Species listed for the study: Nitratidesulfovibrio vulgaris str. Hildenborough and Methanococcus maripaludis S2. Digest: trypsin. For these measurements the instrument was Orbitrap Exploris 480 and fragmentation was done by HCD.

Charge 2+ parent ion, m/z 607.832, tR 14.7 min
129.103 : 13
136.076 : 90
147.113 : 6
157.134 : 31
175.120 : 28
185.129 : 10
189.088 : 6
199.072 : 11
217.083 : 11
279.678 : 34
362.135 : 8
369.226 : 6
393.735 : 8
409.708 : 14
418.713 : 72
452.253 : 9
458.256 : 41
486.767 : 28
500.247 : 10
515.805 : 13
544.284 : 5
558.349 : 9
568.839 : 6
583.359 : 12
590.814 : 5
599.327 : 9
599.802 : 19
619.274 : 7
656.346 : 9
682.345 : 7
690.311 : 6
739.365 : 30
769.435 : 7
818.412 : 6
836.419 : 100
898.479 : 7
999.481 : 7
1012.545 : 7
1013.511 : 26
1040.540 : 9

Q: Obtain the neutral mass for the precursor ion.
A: The expression (m/z − 1.00728) × 2 evaluates to 1213.649 Da.

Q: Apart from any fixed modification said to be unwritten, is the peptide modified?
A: No modifications to list.

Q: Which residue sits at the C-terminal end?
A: Arginine (R).

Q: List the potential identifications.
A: AIDELDRQVR
Match confidence: almost certain, 99%
Also possible: none found

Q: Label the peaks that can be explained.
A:
mz,ion
157.134,a(2)
175.120,y(1)
185.129,b(2)
393.735,y(6)^2
458.256,y(7)^2
558.349,y(4)
656.346,y(5)-17
769.435,y(6)-17
898.479,y(7)-17
1012.545,a(9)
1013.511,y(8)-17
1040.540,b(9)
Likely interfering peptide: ESYPGTEYAAK (2+), giving y(1) 147.113, b(2) 217.083, y(4) 452.253, y(6) 682.345, y(7) 739.365, y(8) 836.419, y(9) 999.481